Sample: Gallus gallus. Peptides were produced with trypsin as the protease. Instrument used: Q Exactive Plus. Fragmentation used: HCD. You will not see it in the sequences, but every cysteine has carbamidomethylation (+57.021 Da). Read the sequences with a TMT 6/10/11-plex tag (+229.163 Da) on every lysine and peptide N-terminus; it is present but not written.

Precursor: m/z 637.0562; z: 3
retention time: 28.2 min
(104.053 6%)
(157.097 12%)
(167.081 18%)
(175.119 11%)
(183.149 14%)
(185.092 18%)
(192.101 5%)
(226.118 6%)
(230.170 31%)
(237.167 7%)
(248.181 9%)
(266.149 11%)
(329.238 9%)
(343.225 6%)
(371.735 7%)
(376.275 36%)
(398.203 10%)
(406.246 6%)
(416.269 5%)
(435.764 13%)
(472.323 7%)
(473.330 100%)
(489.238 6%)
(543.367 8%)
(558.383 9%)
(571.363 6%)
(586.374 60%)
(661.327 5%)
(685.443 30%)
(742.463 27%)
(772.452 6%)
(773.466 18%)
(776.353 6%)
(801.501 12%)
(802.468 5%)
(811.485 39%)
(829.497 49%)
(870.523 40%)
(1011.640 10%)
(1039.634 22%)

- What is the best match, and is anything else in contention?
  VSGLVGSPLPSVNPK 0.99

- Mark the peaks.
  VG internal = 157.10, SP-H2O internal = 167.08, SP internal = 185.09, whole tag = 230.17, y2(2+) = 237.17, b1 = 329.24, y1 = 376.28, PSVN internal = 398.20, b2 = 416.27, y6(2+) = 435.76, y2 = 473.33, a4 = 558.38, b4 = 586.37, b5 = 685.44, b6 = 742.46, y5 = 773.47, a7 = 801.50, b7-H2O = 811.49, b7 = 829.50, y6 = 870.52, a9 = 1011.64, b9 = 1039.63

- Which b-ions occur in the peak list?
  b1, b2, b4, b5, b6, b7 and b9.

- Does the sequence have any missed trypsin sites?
  No.

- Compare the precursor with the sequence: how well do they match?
  Referenced to the computed m/z of 637.0556, the error is +0.9 ppm.

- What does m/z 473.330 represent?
  The ion observed at m/z 473.330 is y2. It represents the last 2 residues (PK), charge 1+.